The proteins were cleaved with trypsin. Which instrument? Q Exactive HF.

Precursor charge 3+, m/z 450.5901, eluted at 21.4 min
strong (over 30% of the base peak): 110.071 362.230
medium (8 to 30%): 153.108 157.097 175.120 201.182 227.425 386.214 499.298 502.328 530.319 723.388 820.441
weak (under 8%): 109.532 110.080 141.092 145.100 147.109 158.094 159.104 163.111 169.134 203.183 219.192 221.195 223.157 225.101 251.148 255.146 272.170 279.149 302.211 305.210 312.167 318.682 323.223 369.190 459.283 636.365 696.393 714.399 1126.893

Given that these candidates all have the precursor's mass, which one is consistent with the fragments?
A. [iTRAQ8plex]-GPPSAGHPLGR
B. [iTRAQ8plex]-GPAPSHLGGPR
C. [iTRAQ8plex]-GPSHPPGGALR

[iTRAQ8plex]-GPAPSHLGGPR (B).

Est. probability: 99%
Marked peaks:
- 175.120: y1
- 272.170: y2
- 386.214: y4
- 499.298: y5
- 636.365: y6
- 318.682: y6++
- 723.388: y7
- 820.441: y8
- 362.230: b1
- 459.283: b2
- 530.319: b3
- 714.399: b5
- 158.094: y1-NH3
- 255.146: y2-NH3
- 312.167: y3-NH3
- 369.190: y4-NH3
- 696.393: b5-H2O
- 502.328: a3
- 223.157: internal-HL-CO
- 251.148: internal-HL
- 110.071: H immonium
- 305.210: intact tag